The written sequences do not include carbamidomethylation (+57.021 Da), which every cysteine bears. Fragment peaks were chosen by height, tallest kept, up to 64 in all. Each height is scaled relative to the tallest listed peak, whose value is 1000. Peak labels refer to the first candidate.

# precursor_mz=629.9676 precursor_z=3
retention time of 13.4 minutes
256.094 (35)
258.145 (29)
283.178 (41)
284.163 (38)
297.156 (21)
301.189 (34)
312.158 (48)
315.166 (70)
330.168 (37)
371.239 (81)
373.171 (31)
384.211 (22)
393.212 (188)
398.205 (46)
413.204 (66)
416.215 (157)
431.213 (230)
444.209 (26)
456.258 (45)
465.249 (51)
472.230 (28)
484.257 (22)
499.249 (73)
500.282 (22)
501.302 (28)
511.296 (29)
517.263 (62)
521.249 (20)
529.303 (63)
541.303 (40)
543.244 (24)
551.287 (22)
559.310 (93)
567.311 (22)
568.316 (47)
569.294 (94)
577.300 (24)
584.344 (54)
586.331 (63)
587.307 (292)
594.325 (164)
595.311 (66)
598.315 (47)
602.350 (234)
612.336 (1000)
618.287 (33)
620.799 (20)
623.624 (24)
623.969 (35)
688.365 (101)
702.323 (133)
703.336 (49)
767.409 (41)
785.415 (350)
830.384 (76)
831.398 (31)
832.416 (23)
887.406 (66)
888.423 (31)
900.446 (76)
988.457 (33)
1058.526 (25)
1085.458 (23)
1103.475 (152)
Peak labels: y7 = 785.415 | b5 = 587.307 | y7++ = 393.212 | b10 = 1103.475 | b6 = 702.323 | y6 = 688.365 | b5-H2O = 569.294 | y3 = 371.239 | b7 = 830.384 | y8 = 900.446 | int(SEPV) = 413.204 | b8 = 887.406 | b4 = 456.258 | y7-H2O = 767.409 | prec-H2O+++ = 623.969 | b9 = 988.457 | b8++ = 444.209 | y10 = 1058.526 | b10-H2O++ = 543.244 | b10-H2O = 1085.458 | y4 = 500.282 | y7-H2O++ = 384.211 | y10-NH3++ = 521.249
Top hit: VRAEMDQGTDPTSEPVR (99%)
PTMs: none
Calculated monoisotopic mass: 1886.8792 Da
Precursor error: +0.9 ppm
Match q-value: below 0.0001
Protein's organism: Myxococcus xanthus
Neutral mass: 1886.881 Da
Order not shown by the fragments: V1-E4, T12-S13, P15-R17

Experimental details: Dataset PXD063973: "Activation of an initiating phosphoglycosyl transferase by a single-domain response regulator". The sample was sourced from Myxococcus xanthus DK 1622. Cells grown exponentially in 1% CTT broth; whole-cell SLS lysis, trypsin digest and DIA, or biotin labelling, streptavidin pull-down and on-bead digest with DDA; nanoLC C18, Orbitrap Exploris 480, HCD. Sample details: strain: DK1622 background; material: cells. Digest: trypsin. Fragment spectra were generated by HCD and measured on Orbitrap Exploris 480.